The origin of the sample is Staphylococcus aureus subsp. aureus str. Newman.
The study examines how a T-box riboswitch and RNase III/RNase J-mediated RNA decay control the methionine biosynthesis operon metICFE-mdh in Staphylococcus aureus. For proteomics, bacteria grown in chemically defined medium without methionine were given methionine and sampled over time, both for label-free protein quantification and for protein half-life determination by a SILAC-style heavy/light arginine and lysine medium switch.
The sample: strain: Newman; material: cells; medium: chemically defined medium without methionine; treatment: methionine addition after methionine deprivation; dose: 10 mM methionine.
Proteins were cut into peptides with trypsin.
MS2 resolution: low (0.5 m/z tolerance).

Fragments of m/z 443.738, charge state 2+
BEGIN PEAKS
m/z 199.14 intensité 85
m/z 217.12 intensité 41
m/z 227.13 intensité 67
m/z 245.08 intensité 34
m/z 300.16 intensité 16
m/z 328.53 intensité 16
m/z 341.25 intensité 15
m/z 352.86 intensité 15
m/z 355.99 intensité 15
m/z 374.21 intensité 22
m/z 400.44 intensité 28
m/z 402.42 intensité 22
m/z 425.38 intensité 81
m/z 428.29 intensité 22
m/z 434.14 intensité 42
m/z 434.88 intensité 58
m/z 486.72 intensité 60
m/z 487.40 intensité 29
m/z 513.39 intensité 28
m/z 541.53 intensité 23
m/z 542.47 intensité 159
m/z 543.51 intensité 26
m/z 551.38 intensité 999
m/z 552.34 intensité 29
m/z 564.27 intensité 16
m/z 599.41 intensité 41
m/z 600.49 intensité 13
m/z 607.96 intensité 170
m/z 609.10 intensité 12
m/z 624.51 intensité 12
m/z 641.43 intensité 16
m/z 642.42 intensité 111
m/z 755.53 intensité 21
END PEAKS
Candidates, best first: {"MLETLNR[Label:13C(6)15N(4)]": 0.50}
Neutral mass: 885.461 Da
Marked peaks:
217.12: a2
227.13: b2-H2O
245.08: b2
374.21: b3
434.88: prec-H2O 2+
513.39: y4
642.42: y5
755.53: y6